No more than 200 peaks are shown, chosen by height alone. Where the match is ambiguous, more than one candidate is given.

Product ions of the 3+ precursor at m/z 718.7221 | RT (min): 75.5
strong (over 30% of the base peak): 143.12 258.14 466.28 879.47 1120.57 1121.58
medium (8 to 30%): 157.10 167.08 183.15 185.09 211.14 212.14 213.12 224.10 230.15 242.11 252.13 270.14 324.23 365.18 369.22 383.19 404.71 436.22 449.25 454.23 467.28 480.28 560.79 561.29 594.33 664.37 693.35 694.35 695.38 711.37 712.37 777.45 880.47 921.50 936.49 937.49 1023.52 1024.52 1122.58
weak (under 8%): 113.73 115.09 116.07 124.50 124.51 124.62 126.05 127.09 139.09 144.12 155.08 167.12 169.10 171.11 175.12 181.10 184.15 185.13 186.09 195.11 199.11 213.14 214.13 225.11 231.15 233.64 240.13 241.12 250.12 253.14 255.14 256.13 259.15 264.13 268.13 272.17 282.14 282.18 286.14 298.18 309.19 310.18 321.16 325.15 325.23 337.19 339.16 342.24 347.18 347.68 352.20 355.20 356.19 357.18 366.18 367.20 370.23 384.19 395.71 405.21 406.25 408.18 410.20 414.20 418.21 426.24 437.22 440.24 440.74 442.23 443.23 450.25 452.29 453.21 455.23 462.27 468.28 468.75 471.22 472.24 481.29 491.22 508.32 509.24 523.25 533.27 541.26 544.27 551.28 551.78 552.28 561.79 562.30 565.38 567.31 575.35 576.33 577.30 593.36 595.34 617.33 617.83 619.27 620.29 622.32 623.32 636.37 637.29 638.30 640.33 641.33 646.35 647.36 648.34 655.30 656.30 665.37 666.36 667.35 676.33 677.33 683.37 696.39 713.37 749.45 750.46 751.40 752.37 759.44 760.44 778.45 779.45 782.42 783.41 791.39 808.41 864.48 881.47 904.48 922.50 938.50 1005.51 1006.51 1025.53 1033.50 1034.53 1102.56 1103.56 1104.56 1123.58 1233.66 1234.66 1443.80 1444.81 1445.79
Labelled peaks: 175.12 (y1 +R), 272.17 (y2 +P), 369.22 (y3 +P), 466.28 (y4 +P), 233.64 (y4++), 594.33 (y5 +Q), 695.38 (y6 +T), 782.42 (y7 +S), 879.47 (y8 +P), 440.24 (y8++), 936.49 (y9 +G), 468.75 (y9++), 1023.52 (y10 +S), 1120.57 (y11 +P), 560.79 (y11++), 1233.66 (y12 +L), 617.33 (y12++), 1443.80 (y14 +PI), 171.11 (b1 +(+57.02)-L), 258.14 (b2 +S), 355.20 (b3 +P), 442.23 (b4 +S), 640.33 (b6 +PT), 711.37 (b7 +A), 921.50 (b9 +PI), 255.14 (y2-NH3), 352.20 (y3-NH3), 449.25 (y4-NH3), 577.30 (y5-NH3), 1005.51 (y10-H2O), 1102.56 (y11-H2O), 240.13 (b2-H2O), 337.19 (b3-H2O), 622.32 (b6-H2O), 693.35 (b7-H2O), 143.12 (a1), 230.15 (a2), 683.37 (a7), 127.09 (internal-GP-CO), 155.08 (internal-GP), 157.10 (internal-SP-CO), 167.08 (internal-SP-H2O), 167.12 (internal-PP-CO), 169.10 (internal-AP), 181.10 (internal-PT-H2O), 183.15 (internal-PI-CO), 185.09 (internal-SP), 195.11 (internal-PP), 199.11 (internal-PT), 211.14 (internal-PI), 224.10 (internal-PSG-H2O), 242.11 (internal-PSG), 252.13 (internal-PTA-H2O), 264.13 (internal-PSP-H2O), 268.13 (internal-SPT-H2O), 270.14 (internal-PTA), 282.14 (internal-PSP), 282.18 (internal-API), 286.14 (internal-SPT), 298.18 (internal-LPS), 324.23 (internal-PIL), 339.16 (internal-PSGP), 357.18 (internal-SPTA), 367.20 (internal-PTAP), 383.19 (internal-PSPT), 414.20 (internal-PSTQ), 454.23 (internal-PSPTA), 480.28 (internal-PTAPI), 551.28 (internal-PSPTAP), 593.36 (internal-PTAPIL), 144.12 (a1 isotope), 184.15 (internal-PI-CO isotope), 186.09 (internal-SP isotope), 225.11 (internal-PSG-H2O isotope), 231.15 (a2 isotope), 253.14 (internal-PTA-H2O isotope), 259.15 (b2 isotope), 325.23 (internal-PIL isotope), 370.23 (y3 isotope), 384.19 (internal-PSPT isotope), 440.74 (y8++ isotope), 443.23 (b4 isotope), 450.25 (y4-NH3 isotope), 455.23 (internal-PSPTA isotope), 467.28 (y4 isotope), 468.28 (y4 2nd isotope), 481.29 (internal-PTAPI isotope), 552.28 (internal-PSPTAP isotope), 561.29 (y11++ isotope), 561.79 (y11++ 2nd isotope), 562.30 (y11++ 3rd isotope), 595.34 (y5 isotope), 617.83 (y12++ isotope), 623.32 (b6-H2O isotope), 641.33 (b6 isotope), 712.37 (b7 isotope), 713.37 (b7 2nd isotope), 783.41 (y7 isotope), 880.47 (y8 isotope), 881.47 (y8 2nd isotope), 922.50 (b9 isotope), 937.49 (y9 isotope), 938.50 (y9 2nd isotope), 1006.51 (y10-H2O isotope), 1024.52 (y10 isotope), 1025.53 (y10 2nd isotope), 1103.56 (y11-H2O isotope), 1104.56 (y11-H2O 2nd isotope), 1121.58 (y11 isotope), 1122.58 (y11 2nd isotope), 1123.58 (y11 3rd isotope), 1234.66 (y12 isotope), 1444.81 (y14 isotope)
Top candidate: (+57.02)-LSPSPTAPILPSGPSTQPPPR
Est. probability: 0.70
Other candidates: anything else [0.30]
Neutral mass: 2153.144 Da

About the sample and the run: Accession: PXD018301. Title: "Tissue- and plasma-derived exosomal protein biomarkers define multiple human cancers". Species in the dataset: Homo sapiens and Mus musculus. The study profiles the proteome of exosomes and exomeres from cancer cell lines, tissue explants, plasma and other bodily fluids to find pan-exosome markers and cancer-specific exosomal protein biomarkers. Recorded for this sample: strain: Pan02 (pancreatic cancer cell line); material: exosomes from cell culture supernatant; extract: sequential ultracentrifugation, tryptic digest. The digestion used trypsin. The method of fragmentation was HCD.